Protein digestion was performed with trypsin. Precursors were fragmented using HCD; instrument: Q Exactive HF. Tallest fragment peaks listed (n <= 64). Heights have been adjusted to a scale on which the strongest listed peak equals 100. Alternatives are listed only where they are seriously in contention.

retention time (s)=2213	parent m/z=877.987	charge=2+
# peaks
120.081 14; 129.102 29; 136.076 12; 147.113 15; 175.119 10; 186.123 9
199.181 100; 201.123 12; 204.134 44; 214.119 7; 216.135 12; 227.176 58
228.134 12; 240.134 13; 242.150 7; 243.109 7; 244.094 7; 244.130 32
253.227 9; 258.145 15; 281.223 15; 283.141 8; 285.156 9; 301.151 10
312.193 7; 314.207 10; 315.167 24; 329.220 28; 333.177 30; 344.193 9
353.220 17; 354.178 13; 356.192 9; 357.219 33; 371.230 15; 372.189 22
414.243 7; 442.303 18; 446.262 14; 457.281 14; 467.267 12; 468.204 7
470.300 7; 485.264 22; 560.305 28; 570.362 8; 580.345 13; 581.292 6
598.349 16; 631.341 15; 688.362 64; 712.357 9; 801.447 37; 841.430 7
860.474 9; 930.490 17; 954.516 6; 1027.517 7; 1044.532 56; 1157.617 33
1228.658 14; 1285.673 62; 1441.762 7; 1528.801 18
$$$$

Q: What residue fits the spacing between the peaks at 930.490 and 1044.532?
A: The gap amounts to 114.042; the matching residue is asparagine (N) at residue mass 114.043.

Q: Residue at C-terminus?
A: Residue: lysine (K).

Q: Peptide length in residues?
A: Peptide length = 18 residues.

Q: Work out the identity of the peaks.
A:
199.181 a2
688.362 y7
1285.673 y13
227.176 b2
1044.532 y10
204.134 y2
801.447 y8
1157.617 y11
244.130 int(SGV)
333.177 y3
129.102 y1-H2O
560.305 y5
315.167 y3-H2O
1528.801 y16
442.303 a5
353.220 b4-H2O
930.490 y9
631.341 y6
258.145 int(LSG)
371.230 b4
147.113 y1
1228.658 y12
446.262 y4
580.345 b7-H2O
240.134 int(LSG-H2O)
201.123 int(LS)
228.134 int(IN)
314.207 b3
301.151 int(SGVG)
285.156 int(GVGA)
356.192 int(GAIN)
186.123 y2-H2O
1441.762 y15
470.300 b5
242.150 int(GAI)
214.119 int(GVG)
243.109 int(GAN)
244.094 int(NE)

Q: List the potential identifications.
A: ILSGVGAINELGANIEGK (prob. 99%)

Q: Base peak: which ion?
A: m/z 199.181 is a2: the first 2 residues (IL), charge 1+, minus CO.

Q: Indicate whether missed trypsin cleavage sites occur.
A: No site was missed.

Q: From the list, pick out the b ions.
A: b2, b3, b4 and b5.

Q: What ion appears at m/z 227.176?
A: m/z 227.176 = b2; the first 2 residues (IL), charge 1+.